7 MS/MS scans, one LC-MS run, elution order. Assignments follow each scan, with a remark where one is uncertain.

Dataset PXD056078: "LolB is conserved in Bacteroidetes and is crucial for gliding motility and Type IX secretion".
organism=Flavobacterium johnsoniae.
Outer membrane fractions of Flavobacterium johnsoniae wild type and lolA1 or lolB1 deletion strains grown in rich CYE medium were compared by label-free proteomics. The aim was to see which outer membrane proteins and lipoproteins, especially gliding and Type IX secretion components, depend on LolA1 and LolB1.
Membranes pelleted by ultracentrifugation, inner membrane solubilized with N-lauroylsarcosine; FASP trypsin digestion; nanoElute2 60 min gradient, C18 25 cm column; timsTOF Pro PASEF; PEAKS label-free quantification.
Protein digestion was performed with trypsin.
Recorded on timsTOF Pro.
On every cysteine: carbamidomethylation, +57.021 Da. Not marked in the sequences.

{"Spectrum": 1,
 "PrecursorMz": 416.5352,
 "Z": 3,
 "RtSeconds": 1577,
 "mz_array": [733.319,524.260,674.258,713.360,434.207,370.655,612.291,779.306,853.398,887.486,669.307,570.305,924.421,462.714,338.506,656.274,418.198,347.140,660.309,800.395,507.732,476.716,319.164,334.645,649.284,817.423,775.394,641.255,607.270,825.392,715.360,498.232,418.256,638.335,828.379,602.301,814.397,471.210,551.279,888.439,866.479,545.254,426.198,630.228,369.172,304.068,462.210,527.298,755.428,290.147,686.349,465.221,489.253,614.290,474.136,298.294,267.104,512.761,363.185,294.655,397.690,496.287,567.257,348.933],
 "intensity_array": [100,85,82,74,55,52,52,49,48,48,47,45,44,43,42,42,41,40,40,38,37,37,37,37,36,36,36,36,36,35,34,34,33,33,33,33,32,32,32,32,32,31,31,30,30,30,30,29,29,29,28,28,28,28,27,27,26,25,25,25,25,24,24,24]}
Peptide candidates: no peptide assigned

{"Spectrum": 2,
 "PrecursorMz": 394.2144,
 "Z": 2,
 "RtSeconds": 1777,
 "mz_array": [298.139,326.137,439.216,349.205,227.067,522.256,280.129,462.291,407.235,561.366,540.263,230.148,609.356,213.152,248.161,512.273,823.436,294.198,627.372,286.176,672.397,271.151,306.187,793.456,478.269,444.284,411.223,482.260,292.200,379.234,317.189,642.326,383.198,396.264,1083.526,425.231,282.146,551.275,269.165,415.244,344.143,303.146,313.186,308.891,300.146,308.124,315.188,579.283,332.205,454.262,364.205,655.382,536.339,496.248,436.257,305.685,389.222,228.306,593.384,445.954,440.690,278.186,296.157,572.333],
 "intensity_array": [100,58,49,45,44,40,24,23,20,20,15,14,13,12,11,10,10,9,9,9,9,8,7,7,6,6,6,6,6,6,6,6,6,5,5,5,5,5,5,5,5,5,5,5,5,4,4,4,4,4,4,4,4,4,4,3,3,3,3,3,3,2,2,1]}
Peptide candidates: unassigned

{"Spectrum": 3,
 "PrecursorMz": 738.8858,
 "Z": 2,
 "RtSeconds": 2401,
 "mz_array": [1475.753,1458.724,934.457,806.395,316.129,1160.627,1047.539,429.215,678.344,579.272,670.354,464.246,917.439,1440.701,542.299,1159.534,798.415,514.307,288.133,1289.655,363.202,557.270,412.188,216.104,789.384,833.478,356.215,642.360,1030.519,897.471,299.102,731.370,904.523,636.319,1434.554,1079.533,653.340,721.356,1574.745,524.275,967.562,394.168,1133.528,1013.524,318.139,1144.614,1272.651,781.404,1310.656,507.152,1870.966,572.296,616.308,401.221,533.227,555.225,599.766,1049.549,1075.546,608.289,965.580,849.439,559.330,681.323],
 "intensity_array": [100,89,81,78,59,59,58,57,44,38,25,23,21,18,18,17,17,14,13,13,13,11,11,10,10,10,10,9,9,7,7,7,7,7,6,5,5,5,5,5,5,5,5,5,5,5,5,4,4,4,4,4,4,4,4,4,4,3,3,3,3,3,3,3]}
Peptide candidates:
  WELLQQVDTSTR picked at isotope +1, probability 90%
Modified residues: none | Bonds covered: 9 of 11 | Stretches of unproven order: S10-R12
Assigned peaks:
  1475.753 prec+
  934.457 y_8+
  806.395 y_7+
  316.129 b_2+
  1160.627 y_10+
  1047.539 y_9+
  429.215 b_3+
  678.344 y_6+
  579.272 y_5+
  670.354 b_5+
  464.246 y_4+
  917.439 y_8-NH3+
  542.299 b_4+
  798.415 b_6+
  288.133 a_2+
  1289.655 y_11+
  363.202 y_3+
  789.384 y_7-NH3+
  356.215 int. ELL
  642.360 a_5+
  1030.519 y_9-NH3+
  897.471 b_7+
  653.340 b_5-NH3+
  524.275 y_9++
  1272.651 y_11-NH3+
  572.296 y_10-NH3++
  401.221 a_3+

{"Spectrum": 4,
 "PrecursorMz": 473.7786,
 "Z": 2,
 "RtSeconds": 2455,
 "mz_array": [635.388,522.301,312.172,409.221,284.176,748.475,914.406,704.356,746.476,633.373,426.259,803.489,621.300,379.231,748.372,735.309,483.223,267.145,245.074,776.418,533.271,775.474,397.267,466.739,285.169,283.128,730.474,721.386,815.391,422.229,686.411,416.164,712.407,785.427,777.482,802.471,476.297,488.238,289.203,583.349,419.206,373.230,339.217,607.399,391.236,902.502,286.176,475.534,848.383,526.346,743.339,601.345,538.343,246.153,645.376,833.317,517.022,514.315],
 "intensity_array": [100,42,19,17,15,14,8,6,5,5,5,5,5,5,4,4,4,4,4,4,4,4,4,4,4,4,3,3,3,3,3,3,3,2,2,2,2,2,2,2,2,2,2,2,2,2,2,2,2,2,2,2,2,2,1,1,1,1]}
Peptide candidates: unidentified

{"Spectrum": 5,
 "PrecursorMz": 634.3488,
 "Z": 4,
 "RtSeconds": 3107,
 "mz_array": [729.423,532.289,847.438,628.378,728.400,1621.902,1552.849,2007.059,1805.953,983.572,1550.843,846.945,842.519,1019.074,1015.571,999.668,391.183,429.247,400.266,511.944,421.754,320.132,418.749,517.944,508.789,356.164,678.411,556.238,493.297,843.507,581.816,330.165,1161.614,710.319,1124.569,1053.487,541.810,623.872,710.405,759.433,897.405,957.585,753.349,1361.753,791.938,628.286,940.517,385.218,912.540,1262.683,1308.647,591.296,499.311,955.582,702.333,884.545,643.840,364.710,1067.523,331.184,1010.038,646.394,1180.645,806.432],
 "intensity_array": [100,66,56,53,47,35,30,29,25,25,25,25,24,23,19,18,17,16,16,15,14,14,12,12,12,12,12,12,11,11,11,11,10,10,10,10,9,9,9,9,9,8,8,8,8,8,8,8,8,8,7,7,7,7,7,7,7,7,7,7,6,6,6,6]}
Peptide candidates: no reliable match

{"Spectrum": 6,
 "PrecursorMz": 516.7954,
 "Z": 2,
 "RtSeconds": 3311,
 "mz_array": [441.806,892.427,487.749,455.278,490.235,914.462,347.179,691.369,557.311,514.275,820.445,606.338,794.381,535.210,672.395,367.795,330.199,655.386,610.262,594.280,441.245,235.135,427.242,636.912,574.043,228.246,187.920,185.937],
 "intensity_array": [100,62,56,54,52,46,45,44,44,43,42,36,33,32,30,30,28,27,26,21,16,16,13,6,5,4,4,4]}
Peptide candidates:
  TVKLTEEGR, probability 25%
Assigned peaks:
  490.235 y_4+
  672.395 b_6+

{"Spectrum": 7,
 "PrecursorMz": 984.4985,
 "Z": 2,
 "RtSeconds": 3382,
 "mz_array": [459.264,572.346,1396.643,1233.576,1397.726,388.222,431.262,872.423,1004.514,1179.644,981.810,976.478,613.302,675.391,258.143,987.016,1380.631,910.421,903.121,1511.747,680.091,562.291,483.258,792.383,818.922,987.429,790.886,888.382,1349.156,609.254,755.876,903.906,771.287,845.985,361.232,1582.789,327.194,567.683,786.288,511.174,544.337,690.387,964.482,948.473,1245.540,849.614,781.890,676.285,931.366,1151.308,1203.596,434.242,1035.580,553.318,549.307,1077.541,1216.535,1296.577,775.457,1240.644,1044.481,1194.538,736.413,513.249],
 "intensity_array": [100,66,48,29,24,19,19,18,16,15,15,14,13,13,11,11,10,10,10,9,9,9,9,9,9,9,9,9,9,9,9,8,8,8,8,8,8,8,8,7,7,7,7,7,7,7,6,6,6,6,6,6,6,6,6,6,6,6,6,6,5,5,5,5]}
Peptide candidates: no peptide assigned